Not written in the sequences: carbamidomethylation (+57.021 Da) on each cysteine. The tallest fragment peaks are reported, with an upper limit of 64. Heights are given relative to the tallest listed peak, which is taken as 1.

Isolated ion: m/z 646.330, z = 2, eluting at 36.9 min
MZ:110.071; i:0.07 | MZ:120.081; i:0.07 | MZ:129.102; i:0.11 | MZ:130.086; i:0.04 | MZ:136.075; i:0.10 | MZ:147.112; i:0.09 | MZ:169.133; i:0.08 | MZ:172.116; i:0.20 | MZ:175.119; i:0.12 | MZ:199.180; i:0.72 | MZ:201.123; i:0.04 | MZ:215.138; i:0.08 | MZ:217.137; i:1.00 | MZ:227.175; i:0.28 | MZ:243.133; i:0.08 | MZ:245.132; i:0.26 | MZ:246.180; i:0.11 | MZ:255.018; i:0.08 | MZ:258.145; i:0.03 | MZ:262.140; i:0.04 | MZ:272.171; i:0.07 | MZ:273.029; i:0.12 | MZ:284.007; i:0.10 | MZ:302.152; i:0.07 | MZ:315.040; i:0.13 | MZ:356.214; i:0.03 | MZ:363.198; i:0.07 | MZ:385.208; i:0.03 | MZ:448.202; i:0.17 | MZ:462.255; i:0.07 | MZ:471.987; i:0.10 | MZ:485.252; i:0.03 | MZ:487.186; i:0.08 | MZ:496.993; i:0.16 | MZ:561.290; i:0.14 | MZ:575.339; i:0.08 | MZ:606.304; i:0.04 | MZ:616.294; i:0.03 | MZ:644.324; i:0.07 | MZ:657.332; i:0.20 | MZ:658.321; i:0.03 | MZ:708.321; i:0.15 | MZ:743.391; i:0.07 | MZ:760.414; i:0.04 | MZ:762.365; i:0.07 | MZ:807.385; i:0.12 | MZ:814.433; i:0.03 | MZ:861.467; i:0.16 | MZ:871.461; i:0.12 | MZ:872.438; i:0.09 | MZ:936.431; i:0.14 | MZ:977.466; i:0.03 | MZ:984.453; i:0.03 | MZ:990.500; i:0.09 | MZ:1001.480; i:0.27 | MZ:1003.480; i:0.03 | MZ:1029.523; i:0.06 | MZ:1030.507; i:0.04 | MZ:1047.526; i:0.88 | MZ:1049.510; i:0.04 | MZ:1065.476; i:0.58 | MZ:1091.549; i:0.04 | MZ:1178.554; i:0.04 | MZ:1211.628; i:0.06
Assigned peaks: 129.10 is y1-H2O | 130.09 is y1-NH3 | 147.11 is y1 | 199.18 is a2 | 227.18 is b2 | 262.14 is y2 | 356.21 is b3 | 448.20 is y4 | 485.25 is b4 | 561.29 is y5 | 644.32 is y6-CH4SO | 708.32 is y6 | 743.39 is y7-CH4SO | 807.39 is y7 | 872.44 is y8-CH4SO | 936.43 is y8 | 1001.48 is y9-CH4SO | 1030.51 is b9 | 1065.48 is y9 | 1178.55 is y10
Sequences that fit:
1. LIEEVM[Oxidation]IGEDK	55%
2. MIGETNALTDVK	35%
More than one sequence is compatible with the scan.
Observed mass: 1290.645 Da

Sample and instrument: The sample originates from Homo sapiens. MS2 fragmentation method: HCD.